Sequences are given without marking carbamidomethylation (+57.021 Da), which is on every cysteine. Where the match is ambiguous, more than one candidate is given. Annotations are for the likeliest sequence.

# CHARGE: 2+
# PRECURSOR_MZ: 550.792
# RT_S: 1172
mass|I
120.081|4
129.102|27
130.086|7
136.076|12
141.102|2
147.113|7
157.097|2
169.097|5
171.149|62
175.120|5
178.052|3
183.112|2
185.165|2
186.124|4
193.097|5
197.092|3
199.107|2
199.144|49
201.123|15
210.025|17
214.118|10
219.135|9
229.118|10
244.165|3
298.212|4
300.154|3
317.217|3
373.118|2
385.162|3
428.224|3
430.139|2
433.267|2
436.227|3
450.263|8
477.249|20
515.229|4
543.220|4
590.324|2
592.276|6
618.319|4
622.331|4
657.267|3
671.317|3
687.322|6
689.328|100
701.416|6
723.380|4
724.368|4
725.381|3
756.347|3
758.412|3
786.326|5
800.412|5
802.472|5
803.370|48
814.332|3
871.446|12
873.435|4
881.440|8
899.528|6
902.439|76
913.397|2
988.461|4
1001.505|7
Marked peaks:
129.102,y1-H2O
130.086,y1-NH3
147.113,y1
171.149,a2
186.124,internal VN-CO
199.144,b2
214.118,internal VN
298.212,b3
317.217,y3
373.118,internal PDC
430.139,internal PDCG
477.249,y4
543.220,internal PDCGL
592.276,y5
671.317,y6-H2O
689.328,y6
803.370,y7
902.439,y8
1001.505,y9
Peptide candidates:
1. VVVNPDCGLK	0.99
Chemical formula: C47H81N13O15S
Calculated mass: 1099.5696 Da
Backbone bonds with an ion: 8 of 9
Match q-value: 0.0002
Observed mass: 1099.569 Da

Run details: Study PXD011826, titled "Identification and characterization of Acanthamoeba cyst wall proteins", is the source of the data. The specimen is from Acanthamoeba castellanii str. Neff. Sample details: strain: Neff; material: purified mature cyst walls. Proteolysis was carried out with trypsin.